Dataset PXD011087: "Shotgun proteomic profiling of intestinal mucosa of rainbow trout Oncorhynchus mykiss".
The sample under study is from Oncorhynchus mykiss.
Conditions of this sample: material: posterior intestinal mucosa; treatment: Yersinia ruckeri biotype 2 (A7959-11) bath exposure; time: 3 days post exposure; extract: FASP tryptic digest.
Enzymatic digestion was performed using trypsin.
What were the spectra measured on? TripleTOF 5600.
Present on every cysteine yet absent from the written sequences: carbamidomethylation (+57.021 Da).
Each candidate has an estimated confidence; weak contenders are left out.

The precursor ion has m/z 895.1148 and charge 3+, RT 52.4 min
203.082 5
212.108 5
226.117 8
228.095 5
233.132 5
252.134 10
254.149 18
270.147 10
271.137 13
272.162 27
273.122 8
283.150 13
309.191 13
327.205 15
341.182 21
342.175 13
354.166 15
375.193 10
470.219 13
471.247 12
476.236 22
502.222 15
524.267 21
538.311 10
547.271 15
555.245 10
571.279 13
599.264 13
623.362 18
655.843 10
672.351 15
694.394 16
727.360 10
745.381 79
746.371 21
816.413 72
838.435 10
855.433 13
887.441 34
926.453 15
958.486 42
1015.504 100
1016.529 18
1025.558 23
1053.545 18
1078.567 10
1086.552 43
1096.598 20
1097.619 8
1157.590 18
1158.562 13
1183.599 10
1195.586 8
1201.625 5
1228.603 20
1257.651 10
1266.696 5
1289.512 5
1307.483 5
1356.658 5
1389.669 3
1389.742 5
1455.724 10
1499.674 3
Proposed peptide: LASMPAGGAVAVASSGGAAAAGAAAPTAAEEK
Reliability: almost certain
Alternatives: nothing close
Elemental formula: C112H187N33O41S | Mass error: -2.1 ppm | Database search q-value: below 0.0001 | Precursor neutral mass: 2682.323 Da
Peak assignments: 476.236 (y4); 547.271 (y5); 745.381 (y7); 816.413 (y8); 887.441 (y9); 958.486 (y10); 1015.504 (y11); 1086.552 (y12); 1157.590 (y13); 1228.603 (y14); 1356.658 (y16); 272.162 (b3); 855.433 (b10); 1025.558 (b12); 1096.598 (b13); 1183.599 (b14); 1455.724 (b18); 727.360 (y7-H2O); 254.149 (b3-H2O); 1078.567 (b13-H2O); 252.134 (internal APT-H2O); 270.147 (internal APT); 273.122 (internal SGGA); 341.182 (internal AAPT); 599.264 (internal PTAAEE)